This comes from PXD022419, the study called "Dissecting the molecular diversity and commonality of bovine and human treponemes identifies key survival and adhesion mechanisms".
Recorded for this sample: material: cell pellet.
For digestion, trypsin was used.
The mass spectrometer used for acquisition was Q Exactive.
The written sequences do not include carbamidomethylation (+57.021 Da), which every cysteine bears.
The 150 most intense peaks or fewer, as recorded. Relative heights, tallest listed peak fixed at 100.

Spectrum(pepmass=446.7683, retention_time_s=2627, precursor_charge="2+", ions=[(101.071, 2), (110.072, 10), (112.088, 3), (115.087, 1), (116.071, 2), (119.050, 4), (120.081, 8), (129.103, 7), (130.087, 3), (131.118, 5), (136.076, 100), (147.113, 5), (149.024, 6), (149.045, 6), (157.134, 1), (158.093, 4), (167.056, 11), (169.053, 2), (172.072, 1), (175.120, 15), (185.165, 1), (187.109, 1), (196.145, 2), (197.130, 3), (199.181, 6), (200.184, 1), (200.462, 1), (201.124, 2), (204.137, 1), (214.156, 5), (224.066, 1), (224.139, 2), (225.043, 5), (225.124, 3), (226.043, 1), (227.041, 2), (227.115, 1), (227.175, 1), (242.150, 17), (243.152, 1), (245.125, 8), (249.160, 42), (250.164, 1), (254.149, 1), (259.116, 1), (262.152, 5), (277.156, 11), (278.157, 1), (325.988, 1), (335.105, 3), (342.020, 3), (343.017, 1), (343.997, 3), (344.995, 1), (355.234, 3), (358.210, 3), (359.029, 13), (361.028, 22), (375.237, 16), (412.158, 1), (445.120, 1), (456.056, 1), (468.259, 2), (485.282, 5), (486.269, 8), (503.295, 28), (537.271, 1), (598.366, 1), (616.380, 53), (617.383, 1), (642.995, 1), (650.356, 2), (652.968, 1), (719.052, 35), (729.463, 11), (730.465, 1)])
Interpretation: YLIQISR
Chance of being right: 99%
Chemical formula: C41H69N11O11; Theoretical neutral mass: 891.5178 Da
Peak assignments: 101.071 immonium Q, 112.088 immonium R-NH3, 136.076 immonium Y, 158.093 y1-NH3, 175.120 y1, 199.181 LI-CO internal, 200.184 LI-CO internal isotope, 201.124 IS internal, 214.156 IQ-CO internal, 227.175 LI internal, 242.150 IQ internal, 243.152 IQ internal isotope, 245.125 y2-NH3, 249.160 a2, 250.164 a2 isotope, 262.152 y2, 277.156 b2, 278.157 b2 isotope, 355.234 LIQ internal, 358.210 y3-NH3, 375.237 y3, 485.282 y4-H2O, 486.269 y4-NH3, 503.295 y4, 598.366 y5-H2O, 616.380 y5, 617.383 y5 isotope, 729.463 y6, 730.465 y6 isotope